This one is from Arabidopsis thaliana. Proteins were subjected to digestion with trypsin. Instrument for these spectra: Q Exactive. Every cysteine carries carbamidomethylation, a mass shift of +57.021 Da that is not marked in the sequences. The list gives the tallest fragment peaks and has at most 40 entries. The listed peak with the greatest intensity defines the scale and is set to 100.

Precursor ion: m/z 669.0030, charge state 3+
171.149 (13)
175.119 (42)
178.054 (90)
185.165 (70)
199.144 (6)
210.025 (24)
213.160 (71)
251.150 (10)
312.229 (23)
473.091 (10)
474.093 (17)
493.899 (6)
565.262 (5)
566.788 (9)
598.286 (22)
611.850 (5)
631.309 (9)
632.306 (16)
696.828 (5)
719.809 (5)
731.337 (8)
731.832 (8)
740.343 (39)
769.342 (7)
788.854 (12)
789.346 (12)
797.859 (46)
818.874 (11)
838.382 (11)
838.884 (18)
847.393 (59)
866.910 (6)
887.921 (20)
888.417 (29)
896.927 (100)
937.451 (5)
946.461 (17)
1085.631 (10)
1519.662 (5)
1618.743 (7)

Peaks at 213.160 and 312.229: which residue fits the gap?
For a gap of 99.069, the match is valine (V), with residue mass 99.068.

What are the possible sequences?
IVVVDSEMPSRGGSEMRR (0.99)

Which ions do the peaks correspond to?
{"y16++": 896.93, "b2": 213.16, "a2": 185.17, "y15++": 847.39, "y14++": 797.86, "y1": 175.12, "y13++": 740.34, "y16-NH3++": 888.42, "b3": 312.23, "y16+++": 598.29, "y16-H2O++": 887.92, "y15-NH3++": 838.88, "y17++": 946.46, "y11++": 632.31, "int(VV-CO)": 171.15, "y14-NH3++": 789.35, "y14-H2O++": 788.85, "y15-H2O++": 838.38, "y10++": 566.79, "y17+++": 631.31, "y13-NH3++": 731.83, "y13-H2O++": 731.34, "int(VV)": 199.14, "y12++": 696.83, "y17-H2O++": 937.45, "y15+++": 565.26}